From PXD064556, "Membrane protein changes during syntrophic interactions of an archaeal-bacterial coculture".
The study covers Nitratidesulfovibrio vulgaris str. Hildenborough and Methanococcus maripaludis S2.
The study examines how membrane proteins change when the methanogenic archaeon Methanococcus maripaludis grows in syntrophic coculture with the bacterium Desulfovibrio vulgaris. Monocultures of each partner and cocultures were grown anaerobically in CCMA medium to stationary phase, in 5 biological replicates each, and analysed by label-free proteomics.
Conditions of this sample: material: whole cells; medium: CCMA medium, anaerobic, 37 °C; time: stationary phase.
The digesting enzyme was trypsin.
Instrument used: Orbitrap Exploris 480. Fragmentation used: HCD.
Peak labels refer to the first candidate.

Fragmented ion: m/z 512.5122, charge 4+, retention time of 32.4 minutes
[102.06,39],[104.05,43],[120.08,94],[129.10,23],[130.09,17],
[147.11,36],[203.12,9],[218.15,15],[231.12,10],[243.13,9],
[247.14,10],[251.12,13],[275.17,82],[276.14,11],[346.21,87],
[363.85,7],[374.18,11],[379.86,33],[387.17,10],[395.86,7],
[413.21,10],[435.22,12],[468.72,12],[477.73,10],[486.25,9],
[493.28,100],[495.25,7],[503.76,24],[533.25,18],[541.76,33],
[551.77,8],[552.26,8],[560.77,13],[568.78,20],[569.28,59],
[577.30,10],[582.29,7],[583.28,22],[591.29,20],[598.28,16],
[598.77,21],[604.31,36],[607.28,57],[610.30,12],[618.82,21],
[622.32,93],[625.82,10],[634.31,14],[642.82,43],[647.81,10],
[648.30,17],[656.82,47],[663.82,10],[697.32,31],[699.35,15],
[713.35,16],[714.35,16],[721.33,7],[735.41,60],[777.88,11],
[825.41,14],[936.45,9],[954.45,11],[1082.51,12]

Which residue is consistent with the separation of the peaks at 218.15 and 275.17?
The step is 57.02; glycine (G) has residue mass 57.02 and matches it.

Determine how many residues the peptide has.
A total of 17 residues.

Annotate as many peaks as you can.
147.11 y1
218.15 y2
275.17 y3
346.21 y4
493.28 y5
247.14 y5²⁺
622.32 y6
735.41 y7
435.22 b3
582.29 b4
697.32 b5
825.41 b6
413.21 b6²⁺
954.45 b7
477.73 b7²⁺
1082.51 b8
541.76 b8²⁺
607.28 b9²⁺
656.82 b10²⁺
713.35 b11²⁺
777.88 b12²⁺
634.31 b16³⁺
129.10 y1-H2O
130.09 y1-NH3
604.31 y6-H2O
936.45 b7-H2O
468.72 b7-H2O²⁺
533.25 b8-NH3²⁺
598.28 b9-H2O²⁺
598.77 b9-NH3²⁺
647.81 b10-H2O²⁺
648.30 b10-NH3²⁺
251.12 a2
203.12 MV-CO internal
231.12 MV internal
243.13 IE internal
276.14 FAG internal
102.06 Imm-E
104.05 Imm-M
120.08 Imm-F

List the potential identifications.
  MFRFDKEQMVIEFAGAK (very high)

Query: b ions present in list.
b3, b4, b5, b6, b7, b8, b9, b10, b11, b12 and b16.